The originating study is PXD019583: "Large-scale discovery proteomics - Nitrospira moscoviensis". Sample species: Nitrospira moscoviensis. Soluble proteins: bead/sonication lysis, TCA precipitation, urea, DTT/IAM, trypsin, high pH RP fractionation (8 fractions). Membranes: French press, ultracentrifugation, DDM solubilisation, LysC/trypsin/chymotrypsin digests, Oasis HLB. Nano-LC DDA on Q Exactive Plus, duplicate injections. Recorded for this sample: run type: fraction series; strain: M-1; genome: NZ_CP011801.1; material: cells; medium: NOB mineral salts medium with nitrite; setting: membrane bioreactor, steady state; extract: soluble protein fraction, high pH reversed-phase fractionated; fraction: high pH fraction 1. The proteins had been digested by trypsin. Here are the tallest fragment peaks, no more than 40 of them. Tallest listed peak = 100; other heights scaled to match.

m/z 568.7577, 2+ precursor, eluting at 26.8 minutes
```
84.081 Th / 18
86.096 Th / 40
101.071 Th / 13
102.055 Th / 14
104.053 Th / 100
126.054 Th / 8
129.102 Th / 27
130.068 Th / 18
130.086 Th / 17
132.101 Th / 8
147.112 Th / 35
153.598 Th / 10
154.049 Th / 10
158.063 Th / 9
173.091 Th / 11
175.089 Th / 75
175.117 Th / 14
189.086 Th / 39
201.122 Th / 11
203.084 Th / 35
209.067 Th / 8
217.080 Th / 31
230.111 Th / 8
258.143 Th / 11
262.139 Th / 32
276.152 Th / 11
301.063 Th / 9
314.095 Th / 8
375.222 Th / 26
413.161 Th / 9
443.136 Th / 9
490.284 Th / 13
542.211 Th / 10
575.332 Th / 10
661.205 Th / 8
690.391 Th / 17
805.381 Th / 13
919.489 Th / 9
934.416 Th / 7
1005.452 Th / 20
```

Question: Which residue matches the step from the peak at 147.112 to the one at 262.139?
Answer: The residue matching the gap of 115.027 is aspartate (D), residue mass 115.027.

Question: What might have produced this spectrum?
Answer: MAEDDTVIDK [0.99]

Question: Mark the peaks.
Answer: 147.11 [y1], 262.14 [y2], 375.22 [y3], 575.33 [y5], 203.08 [b2], 129.10 [y1-18], 130.09 [y1-17], 175.09 [a2], 189.09 [DT-28 internal], 201.12 [TV internal], 217.08 [DT internal], 84.08 [Imm-K-17], 86.10 [Imm-L/I], 102.06 [Imm-E], 104.05 [Imm-M]